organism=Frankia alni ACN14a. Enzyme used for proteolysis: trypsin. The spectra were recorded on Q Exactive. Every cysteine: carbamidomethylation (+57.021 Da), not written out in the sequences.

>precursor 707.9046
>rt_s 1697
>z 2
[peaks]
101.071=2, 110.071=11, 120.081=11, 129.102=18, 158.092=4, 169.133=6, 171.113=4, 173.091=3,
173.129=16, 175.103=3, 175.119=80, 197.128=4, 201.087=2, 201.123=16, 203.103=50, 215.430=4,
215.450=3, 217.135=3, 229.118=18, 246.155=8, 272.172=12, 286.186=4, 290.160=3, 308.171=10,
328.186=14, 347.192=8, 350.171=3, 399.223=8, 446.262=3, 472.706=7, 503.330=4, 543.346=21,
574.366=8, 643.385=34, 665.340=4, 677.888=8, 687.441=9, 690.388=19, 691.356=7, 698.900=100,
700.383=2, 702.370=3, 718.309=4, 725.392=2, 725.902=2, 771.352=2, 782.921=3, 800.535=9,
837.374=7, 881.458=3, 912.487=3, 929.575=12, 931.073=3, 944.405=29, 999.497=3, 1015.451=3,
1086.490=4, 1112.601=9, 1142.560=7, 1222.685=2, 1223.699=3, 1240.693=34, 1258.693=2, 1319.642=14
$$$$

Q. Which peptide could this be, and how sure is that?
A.
#1 EAEREILASIKR - confident, 99%

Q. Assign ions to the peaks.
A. 158.092: y1-NH3+, 173.091: a2+, 173.129: int(SI-CO), 175.119: y1+, 201.087: b2+, 201.123: int(SI), 286.186: y2-NH3+, 503.330: y4+, 543.346: y9++, 574.366: y5+, 643.385: y11++, 687.441: y6+, 698.900: parent-H2O++, 800.535: y7+, 912.487: b8+, 929.575: y8+, 999.497: b9+, 1112.601: b10+, 1222.685: b11-H2O+, 1223.699: b11-H2O+ 13C, 1240.693: b11+